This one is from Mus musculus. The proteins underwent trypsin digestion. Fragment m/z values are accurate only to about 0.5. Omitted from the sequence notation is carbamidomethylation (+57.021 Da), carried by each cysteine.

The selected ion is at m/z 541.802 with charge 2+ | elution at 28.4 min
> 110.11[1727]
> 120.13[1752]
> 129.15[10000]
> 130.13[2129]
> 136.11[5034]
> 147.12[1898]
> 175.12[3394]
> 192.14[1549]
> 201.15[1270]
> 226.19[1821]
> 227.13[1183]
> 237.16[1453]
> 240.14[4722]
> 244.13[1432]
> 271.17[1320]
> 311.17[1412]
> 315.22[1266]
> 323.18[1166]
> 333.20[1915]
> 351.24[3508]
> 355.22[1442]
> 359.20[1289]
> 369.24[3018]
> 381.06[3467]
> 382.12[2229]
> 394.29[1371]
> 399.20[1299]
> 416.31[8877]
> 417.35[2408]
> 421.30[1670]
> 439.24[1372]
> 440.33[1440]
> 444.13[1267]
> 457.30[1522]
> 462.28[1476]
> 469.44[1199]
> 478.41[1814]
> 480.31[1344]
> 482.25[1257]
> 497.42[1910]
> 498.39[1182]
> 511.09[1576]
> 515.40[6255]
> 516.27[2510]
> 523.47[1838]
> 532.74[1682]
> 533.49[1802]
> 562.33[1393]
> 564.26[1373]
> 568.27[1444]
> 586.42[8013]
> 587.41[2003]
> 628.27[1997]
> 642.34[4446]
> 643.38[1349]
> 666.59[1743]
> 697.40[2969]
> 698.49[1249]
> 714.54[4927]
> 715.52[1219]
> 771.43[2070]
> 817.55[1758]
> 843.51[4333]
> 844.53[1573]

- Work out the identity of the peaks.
  175.12 (y1 +R), 359.20 (y3 +AI), 416.31 (y4 +G), 515.40 (y5 +V), 586.42 (y6 +A), 714.54 (y7 +Q), 843.51 (y8 +E), 240.14 (b2 +[Gln->pyro-Glu]-QK), 369.24 (b3 +E), 568.27 (b5 +QA), 351.24 (b3-H2O), 480.31 (b4-NH3), 417.35 (y4 13C), 516.27 (y5 13C), 587.41 (y6 13C), 715.52 (y7 13C), 844.53 (y8 13C)

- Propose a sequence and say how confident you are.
  [Gln->pyro-Glu]-QKEQAVGAIR [0.99]

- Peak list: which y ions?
  y1, y3, y4, y5, y6, y7 and y8.

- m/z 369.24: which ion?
  Ion: b3. m/z: 369.24. Corresponds to the first 3 residues (QKE), charge 1+.